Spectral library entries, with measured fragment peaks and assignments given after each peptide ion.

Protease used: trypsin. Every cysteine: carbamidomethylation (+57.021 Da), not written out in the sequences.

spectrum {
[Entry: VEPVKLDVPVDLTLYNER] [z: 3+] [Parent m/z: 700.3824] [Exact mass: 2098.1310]
     Ion m/z     Relative          ion
--------------------------------------
     118.092            8
     229.113           11
     296.125           10
     418.198           18           y3
     425.262           11
     426.238            6
     434.225            6
     456.276            7
     456.672            6
     482.278           37
     486.733            6
     487.157            7
     508.272           13
     574.313            9
     580.333           21
     581.262           87           y4
     589.340           22
     596.326           13        b11++
     601.807            6    y10-NH3++
     610.313           14        y10++
     610.814           17 y10++ isotope
     615.289            9
     616.025            8
     618.664            7
     619.344           12
     622.553            6
     624.334            8
     629.788            7
     634.855            8
     637.689            8
     645.354            7
     650.195            7
     652.400           35  int(PVKLDV)
     652.870           13        b12++
     659.854            6        y11++
     670.373            6
     670.640            8
     680.883            7
     682.796            7
     686.321           11
     690.343            9
     694.349          100           y5
     695.642            6
     749.451           10
     759.776            8
     782.447           11
     795.396           84           y6
     800.689            6
     818.944            6
     835.709            8
     837.953            9        y14++
     850.002            8
     880.510           21           b8
     894.411            6
     908.489           25           y7
     936.504           15
     963.544           22
     977.557           32           b9
    1023.516           15           y8
    1076.625           28          b10
    1191.668            8          b11
    1319.712            6
    1647.801           24
    1871.035           57          y16
}
Conf.: 99%

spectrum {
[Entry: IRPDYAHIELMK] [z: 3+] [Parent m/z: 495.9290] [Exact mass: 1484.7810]
     Ion m/z     Relative          ion
--------------------------------------
     214.083            3
     251.144            2
     253.160            8       b2-NH3
     270.188            4           b2
     278.152            2           y2
     309.669            2
     362.168            3
     372.162            3     int(YAH)
     380.190            3     int(HIE)
     391.233           10           y3
     393.232            3
     404.212            3
     419.622            2
     454.233            3
     458.571            2
     470.573            2
     474.260            5
     482.267           32           b4
     486.251            2
     490.247            3  prec-NH3+++
     490.925            3
     491.744            2
     493.279            3
     502.260            3       y4-H2O
     520.275           19           y4
     522.402            3
     530.257            2
     535.753            2
     563.809            2
     564.312            4
     596.317            3
     603.278            3
     604.821           17        b10++
     605.312            2
     608.801           10        y10++
     609.312            2
     610.310            2
     617.341            2
     624.307            3
     633.357           21           y5
     635.363           12
     645.331           30           b5
     667.349            3
     679.837            2
     688.380           27
     689.372            5
     697.320            2  int(PDYAHI)
     716.366          100           b6
     722.405            2
     740.348            3
     770.410           20           y6
     770.439            2
     776.399            2
     825.426           20           a7
     826.377            6
     853.420           77
     853.426            8           b7
     938.509            5           a8
     966.495           13           b8
    1067.553           17           a9
    1077.521            5
    1095.548           73           b9
    1180.647           10
    1485.774           45         prec
}
Conf.: 99%